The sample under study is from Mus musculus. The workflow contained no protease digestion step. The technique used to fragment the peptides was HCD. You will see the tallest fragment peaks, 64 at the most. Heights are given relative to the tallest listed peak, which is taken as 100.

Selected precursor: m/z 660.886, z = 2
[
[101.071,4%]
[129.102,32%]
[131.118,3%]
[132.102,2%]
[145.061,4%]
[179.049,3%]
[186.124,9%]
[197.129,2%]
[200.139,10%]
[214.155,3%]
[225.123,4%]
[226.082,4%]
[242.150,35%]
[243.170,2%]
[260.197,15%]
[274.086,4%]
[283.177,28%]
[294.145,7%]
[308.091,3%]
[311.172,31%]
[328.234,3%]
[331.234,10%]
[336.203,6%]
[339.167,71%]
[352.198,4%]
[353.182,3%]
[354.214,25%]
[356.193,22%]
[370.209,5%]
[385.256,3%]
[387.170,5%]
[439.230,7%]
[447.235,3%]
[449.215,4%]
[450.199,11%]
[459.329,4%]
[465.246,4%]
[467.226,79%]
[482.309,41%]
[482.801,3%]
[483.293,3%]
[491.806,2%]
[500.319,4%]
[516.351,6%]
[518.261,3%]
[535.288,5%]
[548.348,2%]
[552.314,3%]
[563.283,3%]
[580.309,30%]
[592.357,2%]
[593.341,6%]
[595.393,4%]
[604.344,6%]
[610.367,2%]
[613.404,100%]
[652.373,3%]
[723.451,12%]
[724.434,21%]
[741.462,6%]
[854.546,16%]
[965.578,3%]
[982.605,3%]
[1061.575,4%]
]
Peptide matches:
1. (pyro)-QNLQLQPGKAKL, almost certain, 99%
Modifications: cyclisation to pyroglutamate on the N-terminus | Chemical formula: C59H101N17O17 | Cleavages seen: 10 of 11 | Residues the ladder does not order: Q1-N2
Assignments:
- 132.102: y1
- 260.197: y2
- 331.234: y3
- 459.329: y4
- 516.351: y5
- 613.404: y6
- 741.462: y7
- 854.546: y8
- 982.605: y9
- 491.806: y9^2
- 548.348: y10^2
- 226.082: b2
- 339.167: b3
- 467.226: b4
- 580.309: b5
- 1061.575: b10
- 243.170: y2-NH3
- 724.434: y7-NH3
- 965.578: y9-NH3
- 483.293: y9-NH3^2
- 449.215: b4-H2O
- 450.199: b4-NH3
- 563.283: b5-NH3
- 311.172: a3
- 439.230: a4
- 552.314: a5
- 652.373: parent-NH3^2
- 186.124: int(GK)
- 200.139: int(KA)
- 214.155: int(LQ-CO)
- 242.150: int(LQ)
- 283.177: int(PGK)
- 328.234: int(KAK)
- 354.214: int(PGKA)
- 356.193: int(NLQ)
- 370.209: int(QLQ)
- 385.256: int(GKAK)
- 482.309: int(PGKAK)
- 101.071: imm. Q